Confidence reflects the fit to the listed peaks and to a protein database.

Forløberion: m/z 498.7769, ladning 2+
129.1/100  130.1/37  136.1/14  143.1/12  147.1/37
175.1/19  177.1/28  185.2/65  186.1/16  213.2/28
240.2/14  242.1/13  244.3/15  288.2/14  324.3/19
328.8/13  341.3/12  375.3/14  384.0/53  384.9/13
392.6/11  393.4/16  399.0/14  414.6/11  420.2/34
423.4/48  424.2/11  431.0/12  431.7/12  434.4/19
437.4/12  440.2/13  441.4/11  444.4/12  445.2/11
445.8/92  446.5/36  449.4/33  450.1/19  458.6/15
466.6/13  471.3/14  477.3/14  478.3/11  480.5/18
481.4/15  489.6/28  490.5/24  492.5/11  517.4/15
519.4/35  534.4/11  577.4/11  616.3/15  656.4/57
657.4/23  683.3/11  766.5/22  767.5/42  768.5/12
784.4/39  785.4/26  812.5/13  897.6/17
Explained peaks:
147.1	y1 +K
420.2	y4 +GSE
519.4	y5 +V
656.4	y6 +H
328.8	y6(2+)
784.4	y7 +Q
897.6	y8 +L
449.4	y8(2+)
213.2	b2 +VL
341.3	b3 +Q
577.4	b5 +HV
129.1	y1-18
766.5	y7-18
324.3	b3-17
616.3	b6-18
185.2	a2
657.4	y6 iso1
785.4	y7 iso1
Candidate sequences:
1. VLQHVGSEK | 0.99
PTMs: none
Monoisotopic mass: 995.5400 Da
Precursor error: -0.7 ppm
Intensity explained: 40%
Cleavages seen: 6 of 8
Taxon: Exaiptasia diaphana
Measured neutral mass: 995.539 Da
Stretches of unproven order: G6-E8

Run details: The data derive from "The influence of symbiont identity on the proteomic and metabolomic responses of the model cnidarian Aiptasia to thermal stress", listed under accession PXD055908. Source organism: Exaiptasia diaphana. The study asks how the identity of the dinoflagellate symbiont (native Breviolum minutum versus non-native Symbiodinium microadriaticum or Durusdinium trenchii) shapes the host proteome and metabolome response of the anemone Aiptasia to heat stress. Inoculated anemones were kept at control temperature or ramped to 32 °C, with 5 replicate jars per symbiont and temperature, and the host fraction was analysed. Experimental condition: material: host tissue fraction (symbionts removed). The protease used was trypsin. Fragment spectra were generated by HCD and measured on Orbitrap Fusion Lumos. Fragment masses are of low resolution, good to about 0.5 m/z.